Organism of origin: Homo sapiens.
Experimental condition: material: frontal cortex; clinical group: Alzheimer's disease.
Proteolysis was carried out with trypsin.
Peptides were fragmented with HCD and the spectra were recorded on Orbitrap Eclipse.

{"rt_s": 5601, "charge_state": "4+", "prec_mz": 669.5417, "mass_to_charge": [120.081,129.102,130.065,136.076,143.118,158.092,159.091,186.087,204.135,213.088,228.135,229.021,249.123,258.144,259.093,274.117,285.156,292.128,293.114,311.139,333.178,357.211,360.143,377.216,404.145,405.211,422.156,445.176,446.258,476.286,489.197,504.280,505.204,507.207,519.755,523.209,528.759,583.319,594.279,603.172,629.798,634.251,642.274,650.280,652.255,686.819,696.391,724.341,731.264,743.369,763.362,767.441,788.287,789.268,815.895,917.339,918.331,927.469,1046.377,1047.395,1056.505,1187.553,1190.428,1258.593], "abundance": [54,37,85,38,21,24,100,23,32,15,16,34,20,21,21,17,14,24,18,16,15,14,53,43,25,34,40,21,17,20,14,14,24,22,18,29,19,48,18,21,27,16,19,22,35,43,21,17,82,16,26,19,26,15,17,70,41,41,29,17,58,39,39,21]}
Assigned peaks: 204.135 (y1), 333.178 (y2), 446.258 (y3), 583.319 (y4), 696.391 (y5), 767.441 (y6), 927.469 (y7), 1056.505 (y8), 528.759 (y8^2+), 1187.553 (y9), 594.279 (y9^2+), 1258.593 (y10), 629.798 (y10^2+), 686.819 (y11^2+), 743.369 (y12^2+), 731.264 (b6), 917.339 (b7), 1046.377 (b8), 1190.428 (b10), 652.255 (b11^2+), 519.755 (y8-18^2+), 763.362 (y13-17^2+), 158.092 (NA-28 internal), 186.087 (NA internal), 213.088 (PD internal), 228.135 (LN internal), 258.144 (SGL internal), 285.156 (GLN internal), 603.172 (PDC[+57.0215]DD internal), 159.091 (imm W)
Rank 1: KPDC[+57.0215]DDWESGLNAMEC[+57.0215]ALHLEK[+57.0215]
Posterior probability: 30%
Could also be: KPDC[+57.0215]DDWESGLNAMEC[+57.0215]ALHLE[+57.0215]K, probability 30%; KPDC[+57.0215]DDWESGLNAMEC[+57.0215]ALH[+57.0215]LEK, probability 10%; something else, probability 30%
Positional isomers that this scan does not fully resolve.
Neutral mass: 2674.138 Da